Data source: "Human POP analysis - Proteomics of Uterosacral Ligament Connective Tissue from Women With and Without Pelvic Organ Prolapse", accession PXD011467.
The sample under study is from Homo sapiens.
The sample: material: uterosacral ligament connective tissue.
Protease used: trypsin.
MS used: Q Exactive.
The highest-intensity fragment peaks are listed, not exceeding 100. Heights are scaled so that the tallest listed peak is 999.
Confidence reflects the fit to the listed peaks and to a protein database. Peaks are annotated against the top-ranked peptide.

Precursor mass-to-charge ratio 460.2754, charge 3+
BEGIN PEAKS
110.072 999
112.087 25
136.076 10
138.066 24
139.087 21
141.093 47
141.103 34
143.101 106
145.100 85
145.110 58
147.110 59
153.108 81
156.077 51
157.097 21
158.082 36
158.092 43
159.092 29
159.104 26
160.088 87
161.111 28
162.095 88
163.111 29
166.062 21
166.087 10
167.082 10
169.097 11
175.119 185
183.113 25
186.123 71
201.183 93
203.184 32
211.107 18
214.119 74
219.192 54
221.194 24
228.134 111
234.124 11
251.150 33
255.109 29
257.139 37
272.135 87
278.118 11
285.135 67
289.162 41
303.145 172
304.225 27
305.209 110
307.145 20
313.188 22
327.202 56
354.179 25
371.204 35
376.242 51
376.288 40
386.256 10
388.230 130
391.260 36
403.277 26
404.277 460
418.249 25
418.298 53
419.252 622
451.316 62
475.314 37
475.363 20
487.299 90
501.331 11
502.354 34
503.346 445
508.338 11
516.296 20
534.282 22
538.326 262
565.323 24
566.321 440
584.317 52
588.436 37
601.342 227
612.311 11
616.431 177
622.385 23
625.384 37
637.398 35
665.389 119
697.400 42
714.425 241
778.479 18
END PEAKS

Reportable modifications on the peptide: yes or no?
Yes. Modification list: an iTRAQ 8-plex tag on the N-terminus.

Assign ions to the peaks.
[(175.119, "y1 +R"), (289.162, "y2 +N"), (388.230, "y3 +V"), (487.299, "y4 +V"), (601.342, "y5 +N"), (714.425, "y6 +I"), (419.252, "b1 +(+304.21)-N"), (566.321, "b2 +F"), (665.389, "b3 +V"), (778.479, "b4 +I"), (158.092, "y1-NH3"), (272.135, "y2-NH3"), (371.204, "y3-NH3"), (584.317, "y5-NH3"), (697.400, "y6-NH3"), (391.260, "a1"), (538.326, "a2"), (637.398, "a3"), (313.188, "internal NVV"), (327.202, "internal VIN"), (112.087, "immonium R-NH3")]

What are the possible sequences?
(+304.21)-NFVINVVNR
Probability correct: 99%

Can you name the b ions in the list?
b1, b2, b3 and b4.

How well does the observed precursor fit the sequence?
The expected m/z is 460.2751, making the error +0.6 ppm.

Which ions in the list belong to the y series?
y1, y2, y3, y4, y5 and y6.

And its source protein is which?
Collagen alpha-2(VI) chain (COL6A2, P12110), residues 636 to 644.